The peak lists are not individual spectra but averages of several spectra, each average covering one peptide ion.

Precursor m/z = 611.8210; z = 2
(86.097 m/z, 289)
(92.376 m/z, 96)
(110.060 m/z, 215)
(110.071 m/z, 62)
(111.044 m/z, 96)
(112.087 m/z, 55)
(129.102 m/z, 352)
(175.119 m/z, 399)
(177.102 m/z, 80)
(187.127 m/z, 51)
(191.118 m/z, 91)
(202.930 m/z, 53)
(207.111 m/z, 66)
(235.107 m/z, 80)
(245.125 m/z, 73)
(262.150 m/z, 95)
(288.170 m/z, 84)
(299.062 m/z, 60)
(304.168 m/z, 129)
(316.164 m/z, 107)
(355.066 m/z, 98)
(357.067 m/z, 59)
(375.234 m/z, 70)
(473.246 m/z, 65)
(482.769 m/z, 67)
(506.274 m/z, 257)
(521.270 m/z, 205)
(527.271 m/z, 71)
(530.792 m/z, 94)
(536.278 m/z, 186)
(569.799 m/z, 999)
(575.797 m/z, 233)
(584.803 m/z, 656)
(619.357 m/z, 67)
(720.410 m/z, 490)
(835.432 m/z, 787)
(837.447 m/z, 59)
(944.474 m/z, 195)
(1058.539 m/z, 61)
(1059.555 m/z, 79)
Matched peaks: 175.12: y1+, 262.15: y2+, 375.23: y3+, 506.27: y4+, 619.36: y5+, 720.41: y6+, 835.43: y7+, 245.13: y2-NH3+, 86.10: imm L/I, 112.09: imm R-NH3
Proposed peptide: PK(hex)DTLMISR (confidence 0.99)
Molecular formula: C51H91N13O19S
Theoretical neutral mass: 1221.6275 Da
Intensity explained: 35%
Backbone bonds with an ion: 7 of 8
Stretches of unproven order: P1-K2

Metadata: The spectra were recorded with HCD fragmentation.